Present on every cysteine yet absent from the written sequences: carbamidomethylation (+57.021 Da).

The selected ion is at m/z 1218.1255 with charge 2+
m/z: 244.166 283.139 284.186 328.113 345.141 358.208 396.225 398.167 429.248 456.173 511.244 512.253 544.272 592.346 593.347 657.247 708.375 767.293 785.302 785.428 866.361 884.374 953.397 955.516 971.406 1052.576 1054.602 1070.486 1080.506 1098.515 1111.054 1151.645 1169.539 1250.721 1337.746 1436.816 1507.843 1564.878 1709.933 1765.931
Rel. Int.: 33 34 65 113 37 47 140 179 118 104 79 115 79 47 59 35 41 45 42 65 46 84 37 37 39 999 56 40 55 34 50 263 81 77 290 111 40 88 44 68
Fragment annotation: y(2) at 244.166, y(4) at 358.208, y(5) at 429.248, y(6) at 544.272, y(8) at 785.428, y(10) at 955.516, y(11) at 1052.576, y(12) at 1151.645, y(13) at 1250.721, y(14) at 1337.746, y(15) at 1436.816, y(16) at 1507.843, y(17) at 1564.878, y(20) at 1765.931, y(24)(2+) at 1111.054, b(12) at 1098.515, b(12)-H2O at 1080.506, internal AGGP at 283.139, internal PDD at 328.113, internal PGIQ at 396.225, internal PDDQ at 456.173
Ranked matches:
- LTPDDQGGSGAVSVVPGIQIDAGGPK: 99%
Modified residues: none
Molecular formula: C104H171N29O38
Monoisotopic mass: 2434.2340 Da
Precursor mass error: +1.0 ppm
Matched intensity: 71%
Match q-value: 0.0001
From protein: NHL repeat protein (MXAN_6584, Q1CY18)
Position in protein: 390-415
Order taken from the database: L1-T2, P3-Q6, G7-S9, G17-I18, Q19-I20, P25-K26

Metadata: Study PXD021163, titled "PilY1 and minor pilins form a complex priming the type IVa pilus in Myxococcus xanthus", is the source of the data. Species: Myxococcus xanthus DK 1622. Sample details: strain: DK1622 derivative. The digest was prepared with trypsin. Measurements were performed with Q Exactive as the instrument.